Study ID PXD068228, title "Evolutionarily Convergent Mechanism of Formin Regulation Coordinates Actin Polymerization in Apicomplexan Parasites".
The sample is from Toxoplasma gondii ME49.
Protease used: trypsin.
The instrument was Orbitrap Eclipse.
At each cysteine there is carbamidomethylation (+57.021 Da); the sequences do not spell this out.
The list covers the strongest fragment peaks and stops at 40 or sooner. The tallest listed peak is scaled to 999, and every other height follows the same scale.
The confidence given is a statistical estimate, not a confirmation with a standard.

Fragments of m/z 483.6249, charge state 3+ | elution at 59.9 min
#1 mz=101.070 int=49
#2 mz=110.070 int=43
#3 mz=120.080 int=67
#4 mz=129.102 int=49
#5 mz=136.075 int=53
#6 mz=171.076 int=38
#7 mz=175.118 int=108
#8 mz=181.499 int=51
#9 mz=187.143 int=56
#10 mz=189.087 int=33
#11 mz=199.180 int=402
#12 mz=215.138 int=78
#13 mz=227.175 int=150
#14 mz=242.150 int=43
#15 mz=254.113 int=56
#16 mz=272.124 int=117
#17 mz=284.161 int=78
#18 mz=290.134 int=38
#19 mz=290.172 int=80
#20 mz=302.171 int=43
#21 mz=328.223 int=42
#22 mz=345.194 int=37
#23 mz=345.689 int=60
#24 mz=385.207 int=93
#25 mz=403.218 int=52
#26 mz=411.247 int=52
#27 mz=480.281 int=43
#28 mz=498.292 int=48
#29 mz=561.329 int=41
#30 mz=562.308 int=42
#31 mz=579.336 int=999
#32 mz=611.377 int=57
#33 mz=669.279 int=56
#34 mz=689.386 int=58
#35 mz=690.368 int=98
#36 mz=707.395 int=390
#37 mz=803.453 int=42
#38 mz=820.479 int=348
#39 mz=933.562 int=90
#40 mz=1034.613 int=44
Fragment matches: 175.118 is y1 +R, 411.247 is y3 +HV, 579.336 is y5 +PA, 290.172 is y5^2+, 707.395 is y6 +Q, 820.479 is y7 +L, 933.562 is y8 +L, 1034.613 is y9 +T, 561.329 is y10^2+ +S, 227.175 is b2 +LL, 328.223 is b3 +T, 562.308 is y5-NH3, 690.368 is y6-NH3, 345.689 is y6-NH3^2+, 803.453 is y7-NH3, 498.292 is b5-H2O, 611.377 is b6-H2O, 199.180 is a2, 171.076 is internal TS-H2O, 187.143 is internal LT-CO, 189.087 is internal TS, 215.138 is internal LT, 242.150 is internal LQ, 272.124 is internal TST-H2O, 284.161 is internal LTS-H2O, 290.134 is internal TST, 302.171 is internal LTS, 403.218 is internal LTST, 101.070 is immonium Q, 110.070 is immonium H
Best candidate: LLTSTLLQPAHVR
ID confidence: 0.99
Competing matches: none found
Chemical formula: C65H113N19O18
Calculated mass: 1447.8511 Da
Precursor mass error: +1.2 ppm
Matched intensity: 87%
Order not fixed by the main ion series: P9-A10, H11-V12